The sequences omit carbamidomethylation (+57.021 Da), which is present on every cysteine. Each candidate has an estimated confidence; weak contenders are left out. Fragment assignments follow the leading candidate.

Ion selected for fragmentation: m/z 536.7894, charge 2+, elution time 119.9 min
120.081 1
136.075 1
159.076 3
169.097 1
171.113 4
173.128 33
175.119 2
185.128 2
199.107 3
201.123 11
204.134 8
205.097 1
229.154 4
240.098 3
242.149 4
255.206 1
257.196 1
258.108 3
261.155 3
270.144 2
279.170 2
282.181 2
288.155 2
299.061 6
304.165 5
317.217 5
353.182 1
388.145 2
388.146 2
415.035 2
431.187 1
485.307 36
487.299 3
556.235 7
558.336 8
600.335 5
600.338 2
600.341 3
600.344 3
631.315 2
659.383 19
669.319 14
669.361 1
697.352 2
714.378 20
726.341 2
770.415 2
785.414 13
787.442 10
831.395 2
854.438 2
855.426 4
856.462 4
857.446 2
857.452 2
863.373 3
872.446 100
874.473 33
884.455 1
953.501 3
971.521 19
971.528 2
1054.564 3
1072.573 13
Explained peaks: 175.119 -> y1 +R, 487.299 -> y4 +QIA, 558.336 -> y5 +A, 659.383 -> y6 +T, 787.442 -> y7 +Q, 874.473 -> y8 +S, 971.528 -> y9 +P, 199.107 -> b2 +TP, 770.415 -> y7-NH3, 856.462 -> y8-H2O, 857.446 -> y8-NH3, 171.113 -> a2, 1072.573 -> parent
Putative IDs:
1) TPSQTAQIAR (very high, 99%)
PTMs: none | Chemical formula: C44H77N15O16 | Calculated mass: 1071.5673 Da | Precursor mass error: -2.8 ppm | Matched intensity: 22% | Cleavages seen: 7 of 9 | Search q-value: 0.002 | Protein: Succinate--CoA ligase [ADP-forming] subunit alpha (sucD, A0A2I1I194) | Location: 292-301 | Neutral mass: 1071.564 Da | Stretches of unproven order: Q7-A9

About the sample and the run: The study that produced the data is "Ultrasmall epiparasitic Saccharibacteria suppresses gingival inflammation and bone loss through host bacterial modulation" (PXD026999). Taxon: Schaalia odontolytica. Experimental condition: material: cell wall; medium: brain heart infusion (BHI) broth; time: 24 h growth; extract: mutanolysin-released cell wall proteins. Proteolysis was carried out with trypsin. The experiment used Orbitrap Fusion as its mass spectrometer.